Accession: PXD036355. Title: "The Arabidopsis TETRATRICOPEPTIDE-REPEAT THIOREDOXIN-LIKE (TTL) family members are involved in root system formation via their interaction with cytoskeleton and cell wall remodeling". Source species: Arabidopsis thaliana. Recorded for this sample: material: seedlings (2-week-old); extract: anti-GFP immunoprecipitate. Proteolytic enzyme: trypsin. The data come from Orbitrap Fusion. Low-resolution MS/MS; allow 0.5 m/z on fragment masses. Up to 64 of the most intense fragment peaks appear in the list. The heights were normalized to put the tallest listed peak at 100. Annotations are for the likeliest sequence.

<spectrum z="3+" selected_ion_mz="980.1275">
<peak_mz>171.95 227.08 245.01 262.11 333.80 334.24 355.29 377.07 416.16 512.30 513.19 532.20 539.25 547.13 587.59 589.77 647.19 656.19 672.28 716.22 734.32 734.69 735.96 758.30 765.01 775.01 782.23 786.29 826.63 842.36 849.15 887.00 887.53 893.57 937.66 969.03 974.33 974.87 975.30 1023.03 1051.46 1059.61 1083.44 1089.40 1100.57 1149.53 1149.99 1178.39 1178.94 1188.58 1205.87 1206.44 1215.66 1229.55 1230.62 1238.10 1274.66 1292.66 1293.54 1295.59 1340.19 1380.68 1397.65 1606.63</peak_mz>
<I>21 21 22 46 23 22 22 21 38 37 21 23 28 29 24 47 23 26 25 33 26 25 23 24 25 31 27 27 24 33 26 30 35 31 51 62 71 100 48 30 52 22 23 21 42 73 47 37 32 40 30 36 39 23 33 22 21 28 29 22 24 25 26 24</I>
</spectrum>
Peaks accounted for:
* 1149.53 = y19(2+)
* 974.33 = precursor-H2O(3+)
* 589.77 = y10(2+)
* 262.11 = y2
* 1188.58 = b11-H2O
* 416.16 = b4
* 1178.39 = y10
* 1206.44 = b11
* 1205.87 = y20(2+)
* 1292.66 = y11
* 539.25 = b10(2+)
* 587.59 = b15(3+)
* 1229.55 = b21-NH3(2+) or b21-H2O(2+)
* 1059.61 = b10-H2O
* 245.01 = b2
* 1238.10 = b21(2+)
* 1274.66 = y11-H2O
* 227.08 = b2-H2O
First choice: EDGNILGHKLEYNYNSHN[Deamidated]VYIMADK
Probability: 0.60
Could also be: EDGNILGHKLEYNYN[Deamidated]SHNVYIMADK 0.05